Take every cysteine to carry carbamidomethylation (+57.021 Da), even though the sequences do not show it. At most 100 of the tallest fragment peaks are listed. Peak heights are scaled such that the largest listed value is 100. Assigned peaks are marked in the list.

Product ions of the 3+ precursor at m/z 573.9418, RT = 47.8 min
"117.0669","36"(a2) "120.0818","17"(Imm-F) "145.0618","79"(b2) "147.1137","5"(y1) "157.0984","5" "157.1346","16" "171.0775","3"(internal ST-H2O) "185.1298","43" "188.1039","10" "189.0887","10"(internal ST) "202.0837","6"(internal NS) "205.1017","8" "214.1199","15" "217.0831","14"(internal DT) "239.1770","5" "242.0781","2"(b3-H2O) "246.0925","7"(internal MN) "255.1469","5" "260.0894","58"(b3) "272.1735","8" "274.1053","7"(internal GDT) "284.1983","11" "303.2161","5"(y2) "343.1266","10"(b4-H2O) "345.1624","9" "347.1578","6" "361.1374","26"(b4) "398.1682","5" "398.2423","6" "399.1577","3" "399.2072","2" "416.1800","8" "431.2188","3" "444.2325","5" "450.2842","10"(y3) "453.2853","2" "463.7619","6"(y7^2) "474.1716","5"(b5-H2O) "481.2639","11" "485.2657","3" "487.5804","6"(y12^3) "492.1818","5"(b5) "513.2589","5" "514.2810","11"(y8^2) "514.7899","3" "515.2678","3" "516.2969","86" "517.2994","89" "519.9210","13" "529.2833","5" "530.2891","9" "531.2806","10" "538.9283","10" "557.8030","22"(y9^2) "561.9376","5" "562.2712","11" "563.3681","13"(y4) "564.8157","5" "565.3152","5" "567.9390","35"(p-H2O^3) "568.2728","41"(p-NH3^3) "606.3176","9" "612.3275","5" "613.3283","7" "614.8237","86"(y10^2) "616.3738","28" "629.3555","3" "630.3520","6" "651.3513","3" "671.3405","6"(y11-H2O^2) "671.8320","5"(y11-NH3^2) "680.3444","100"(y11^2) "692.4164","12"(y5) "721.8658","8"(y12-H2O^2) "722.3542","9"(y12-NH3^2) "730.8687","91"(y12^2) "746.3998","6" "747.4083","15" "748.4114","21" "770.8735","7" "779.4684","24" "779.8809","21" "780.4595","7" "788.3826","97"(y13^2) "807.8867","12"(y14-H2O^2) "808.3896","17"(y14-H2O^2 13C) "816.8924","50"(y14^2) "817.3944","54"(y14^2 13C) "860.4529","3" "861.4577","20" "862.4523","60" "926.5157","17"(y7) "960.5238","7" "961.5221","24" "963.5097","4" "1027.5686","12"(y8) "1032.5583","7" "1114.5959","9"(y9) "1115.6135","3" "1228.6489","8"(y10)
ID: SGDTMNSTFSEIFRK (secure)
Mods: none; Formula: C73H114N20O26S; Monoisotopic mass: 1718.7934 Da; Precursor mass error: +5.9 ppm; Bonds covered: 13 of 14; Protein: Transketolase-like protein 2 (TKTL2, Q9H0I9); Species: Homo sapiens

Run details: This sample is of Homo sapiens origin. The fragments were produced by HCD.